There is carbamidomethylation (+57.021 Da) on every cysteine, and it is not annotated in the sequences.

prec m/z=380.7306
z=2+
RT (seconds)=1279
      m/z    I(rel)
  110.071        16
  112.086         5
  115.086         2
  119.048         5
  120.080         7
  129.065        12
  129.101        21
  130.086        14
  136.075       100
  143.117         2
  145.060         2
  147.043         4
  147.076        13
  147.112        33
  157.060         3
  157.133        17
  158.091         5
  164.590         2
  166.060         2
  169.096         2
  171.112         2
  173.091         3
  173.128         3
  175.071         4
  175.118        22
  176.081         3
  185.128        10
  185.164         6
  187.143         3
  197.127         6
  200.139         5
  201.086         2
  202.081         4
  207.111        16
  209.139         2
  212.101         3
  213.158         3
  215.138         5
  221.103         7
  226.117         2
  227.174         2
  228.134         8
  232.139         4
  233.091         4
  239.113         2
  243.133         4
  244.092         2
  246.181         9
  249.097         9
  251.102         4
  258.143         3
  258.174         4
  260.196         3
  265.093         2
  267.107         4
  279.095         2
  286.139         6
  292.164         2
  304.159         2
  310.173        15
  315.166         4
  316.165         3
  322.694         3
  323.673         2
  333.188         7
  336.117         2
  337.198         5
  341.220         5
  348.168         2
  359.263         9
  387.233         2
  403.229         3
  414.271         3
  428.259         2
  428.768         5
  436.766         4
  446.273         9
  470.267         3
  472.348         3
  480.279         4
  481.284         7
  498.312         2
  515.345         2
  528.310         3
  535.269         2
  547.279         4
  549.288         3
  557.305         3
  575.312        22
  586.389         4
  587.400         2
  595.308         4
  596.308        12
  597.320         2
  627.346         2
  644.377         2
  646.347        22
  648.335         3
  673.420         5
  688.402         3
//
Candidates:
* SSNILVK 90%
Calculated mass: 759.4491 Da | Matched intensity: 18% | Bond coverage: 6 of 6 | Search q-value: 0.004 | Taxon: Homo sapiens | Precursor neutral mass: 759.447 Da
Explained peaks: y1 at 147.112 | y2 at 246.181 | y3 at 359.263 | y4 at 472.348 | y5 at 586.389 | y6 at 673.420 | b2 at 175.071 | y1-H2O at 129.101 | y1-NH3 at 130.086 | b2-H2O at 157.060 | b6-NH3 at 597.320 | a2 at 147.076

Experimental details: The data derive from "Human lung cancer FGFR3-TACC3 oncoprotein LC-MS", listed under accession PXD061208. organism=Homo sapiens. Sample details: strain: A549; material: cell lysate immunoprecipitate; extract: anti-FLAG immunoprecipitation. Enzyme used for proteolysis: trypsin. Data were collected with HCD fragmentation on Orbitrap Exploris 480.